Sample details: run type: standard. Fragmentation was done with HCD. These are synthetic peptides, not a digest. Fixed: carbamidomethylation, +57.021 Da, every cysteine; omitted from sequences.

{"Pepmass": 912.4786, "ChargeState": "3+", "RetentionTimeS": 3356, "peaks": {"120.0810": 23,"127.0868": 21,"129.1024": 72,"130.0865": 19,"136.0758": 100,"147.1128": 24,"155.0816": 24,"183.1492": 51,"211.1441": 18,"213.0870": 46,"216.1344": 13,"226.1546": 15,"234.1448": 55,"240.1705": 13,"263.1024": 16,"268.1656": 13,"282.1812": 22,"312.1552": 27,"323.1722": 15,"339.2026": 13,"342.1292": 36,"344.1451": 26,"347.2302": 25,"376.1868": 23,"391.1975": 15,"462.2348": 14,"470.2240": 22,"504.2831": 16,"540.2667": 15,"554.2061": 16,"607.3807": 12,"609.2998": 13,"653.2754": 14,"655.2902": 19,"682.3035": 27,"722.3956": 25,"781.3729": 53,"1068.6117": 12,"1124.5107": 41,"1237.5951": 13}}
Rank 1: KPDEPDVLDDLYGPIAFKDFILSK
How sure: 99%
Modified residues: none
Elemental formula: C128H195N27O39
Theoretical neutral mass: 2734.4105 Da
Bond coverage: 11 of 23
Measured neutral mass: 2734.414 Da
Fragment assignments:
y1+	147.1128
y2+	234.1448
y3+	347.2302
y5+	607.3807
y9+	1068.6117
b2+	226.1546
b4+	470.2240
b6+	682.3035
b7+	781.3729
b10+	1124.5107
b11+	1237.5951
y1-H2O+	129.1024
y1-NH3+	130.0865
y2-H2O+	216.1344
b3-H2O+	323.1722
GP-CO internal	127.0868
GP internal	155.0816
PI-CO internal	183.1492
PI internal	211.1441
PD internal	213.0870
DF internal	263.1024
GPI internal	268.1656
PIA internal	282.1812
PDV internal	312.1552
GPIA internal	339.2026
PDE internal	342.1292
LDD internal	344.1451
DFI internal	376.1868
FKD internal	391.1975
AFKD internal	462.2348
KDFI internal	504.2831
PDVLD internal	540.2667
PDEPD internal	554.2061
PDEPDV internal	653.2754
PDVLDD internal	655.2902
Imm-F	120.0810
Imm-Y	136.0758